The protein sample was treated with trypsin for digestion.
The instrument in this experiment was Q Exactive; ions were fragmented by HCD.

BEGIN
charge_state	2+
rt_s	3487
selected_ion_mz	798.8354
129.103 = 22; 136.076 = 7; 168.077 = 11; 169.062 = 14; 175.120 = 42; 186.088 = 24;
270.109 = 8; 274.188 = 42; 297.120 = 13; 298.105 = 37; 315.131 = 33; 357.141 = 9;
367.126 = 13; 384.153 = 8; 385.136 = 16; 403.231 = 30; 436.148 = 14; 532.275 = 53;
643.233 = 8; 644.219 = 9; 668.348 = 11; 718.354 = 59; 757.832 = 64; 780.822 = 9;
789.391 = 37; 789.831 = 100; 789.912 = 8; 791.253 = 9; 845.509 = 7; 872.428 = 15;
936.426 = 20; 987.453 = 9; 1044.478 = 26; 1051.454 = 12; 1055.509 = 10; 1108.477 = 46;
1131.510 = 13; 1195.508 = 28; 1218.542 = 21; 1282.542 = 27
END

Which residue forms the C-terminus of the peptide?
Arginine, symbol R.

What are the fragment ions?
175.120 is y1, 274.188 is y2, 403.231 is y3, 532.275 is y4, 718.354 is y5, 789.391 is y6, 936.426 is y7, 1051.454 is y8, 1108.477 is y9, 1195.508 is y10, 1282.542 is y11, 186.088 is b2, 315.131 is b3, 872.428 is y7-CH4SO, 987.453 is y8-CH4SO, 1044.478 is y9-CH4SO, 1131.510 is y10-CH4SO, 1218.542 is y11-CH4SO, 168.077 is b2-H2O, 169.062 is b2-NH3, 297.120 is b3-H2O, 298.105 is b3-NH3, 384.153 is b4-H2O, 385.136 is b4-NH3, 643.233 is b7-H2O, 644.219 is b7-NH3, 791.253 is b8-NH3, 789.831 is prec-H2O(2+)

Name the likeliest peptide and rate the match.
- QGESSGDM[Oxidation]AWEEVR: 99%

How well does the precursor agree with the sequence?
From the calculated m/z, 798.8334, an error of +2.5 ppm follows.

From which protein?
Chondroitin sulfate proteoglycan 4 (CSPG4, Q6UVK1), residues 991 to 1004.